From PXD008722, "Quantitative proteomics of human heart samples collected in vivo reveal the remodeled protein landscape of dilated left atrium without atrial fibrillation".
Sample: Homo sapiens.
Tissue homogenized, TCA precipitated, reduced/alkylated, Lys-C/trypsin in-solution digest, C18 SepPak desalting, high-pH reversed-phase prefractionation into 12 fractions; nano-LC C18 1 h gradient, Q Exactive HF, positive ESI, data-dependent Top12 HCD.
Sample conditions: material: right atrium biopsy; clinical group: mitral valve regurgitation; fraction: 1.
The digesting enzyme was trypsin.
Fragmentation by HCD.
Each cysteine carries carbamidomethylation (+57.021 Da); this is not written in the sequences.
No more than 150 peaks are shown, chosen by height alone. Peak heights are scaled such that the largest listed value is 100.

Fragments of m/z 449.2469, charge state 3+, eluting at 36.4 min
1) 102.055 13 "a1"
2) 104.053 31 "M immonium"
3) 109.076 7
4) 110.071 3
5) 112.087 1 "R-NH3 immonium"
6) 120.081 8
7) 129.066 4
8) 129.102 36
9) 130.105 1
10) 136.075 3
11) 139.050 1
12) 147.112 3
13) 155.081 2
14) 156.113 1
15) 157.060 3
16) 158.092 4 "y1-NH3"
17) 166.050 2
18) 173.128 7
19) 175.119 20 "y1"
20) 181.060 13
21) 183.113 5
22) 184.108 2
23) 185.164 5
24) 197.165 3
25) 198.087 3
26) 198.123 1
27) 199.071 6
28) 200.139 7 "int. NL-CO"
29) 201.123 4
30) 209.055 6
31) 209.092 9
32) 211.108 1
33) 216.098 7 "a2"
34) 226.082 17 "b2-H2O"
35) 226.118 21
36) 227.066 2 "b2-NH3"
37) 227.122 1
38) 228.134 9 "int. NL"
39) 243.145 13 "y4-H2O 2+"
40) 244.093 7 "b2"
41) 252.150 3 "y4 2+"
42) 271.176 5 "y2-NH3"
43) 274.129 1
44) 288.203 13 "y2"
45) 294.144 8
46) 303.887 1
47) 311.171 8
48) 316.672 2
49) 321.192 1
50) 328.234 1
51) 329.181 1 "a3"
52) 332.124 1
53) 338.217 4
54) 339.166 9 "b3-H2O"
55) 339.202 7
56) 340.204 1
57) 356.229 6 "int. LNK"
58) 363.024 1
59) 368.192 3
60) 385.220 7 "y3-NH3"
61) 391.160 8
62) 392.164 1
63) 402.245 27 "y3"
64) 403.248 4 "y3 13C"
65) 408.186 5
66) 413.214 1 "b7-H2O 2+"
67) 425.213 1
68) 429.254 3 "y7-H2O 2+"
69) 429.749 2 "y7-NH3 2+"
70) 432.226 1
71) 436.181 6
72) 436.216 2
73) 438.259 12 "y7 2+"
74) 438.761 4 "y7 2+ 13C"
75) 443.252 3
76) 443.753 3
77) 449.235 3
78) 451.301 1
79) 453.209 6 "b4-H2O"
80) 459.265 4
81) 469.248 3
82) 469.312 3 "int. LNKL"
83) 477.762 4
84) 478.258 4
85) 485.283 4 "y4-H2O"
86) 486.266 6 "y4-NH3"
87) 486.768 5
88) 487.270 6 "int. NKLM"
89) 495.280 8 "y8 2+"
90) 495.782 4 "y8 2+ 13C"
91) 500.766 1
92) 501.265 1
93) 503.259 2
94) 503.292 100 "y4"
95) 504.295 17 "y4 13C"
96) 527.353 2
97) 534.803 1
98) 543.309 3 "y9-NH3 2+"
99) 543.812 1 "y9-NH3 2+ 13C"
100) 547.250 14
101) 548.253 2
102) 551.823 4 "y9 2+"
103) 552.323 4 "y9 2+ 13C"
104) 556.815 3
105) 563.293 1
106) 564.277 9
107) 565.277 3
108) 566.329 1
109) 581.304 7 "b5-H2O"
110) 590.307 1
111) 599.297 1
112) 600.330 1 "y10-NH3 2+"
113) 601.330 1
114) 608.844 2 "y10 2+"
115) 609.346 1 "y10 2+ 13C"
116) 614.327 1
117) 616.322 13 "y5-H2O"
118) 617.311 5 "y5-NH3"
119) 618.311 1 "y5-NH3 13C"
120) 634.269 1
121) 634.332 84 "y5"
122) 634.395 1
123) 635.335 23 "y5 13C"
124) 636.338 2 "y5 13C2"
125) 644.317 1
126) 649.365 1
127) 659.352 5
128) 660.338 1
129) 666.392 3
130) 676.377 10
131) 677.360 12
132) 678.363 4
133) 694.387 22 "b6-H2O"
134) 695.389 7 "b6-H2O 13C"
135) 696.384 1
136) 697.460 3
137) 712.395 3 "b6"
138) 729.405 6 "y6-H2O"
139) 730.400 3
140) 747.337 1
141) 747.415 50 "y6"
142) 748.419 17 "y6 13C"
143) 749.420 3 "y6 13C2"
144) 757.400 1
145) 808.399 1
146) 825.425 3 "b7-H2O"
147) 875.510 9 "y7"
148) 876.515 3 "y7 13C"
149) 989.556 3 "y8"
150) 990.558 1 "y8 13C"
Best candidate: ENLNKLMTNLR
Match confidence: secure, 99%
Other candidates: none
Elemental formula: C56H100N18O18S; Monoisotopic mass: 1344.7184 Da; Matched intensity: 65%; Bonds covered: 10 of 10; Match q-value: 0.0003; Precursor neutral mass: 1344.719 Da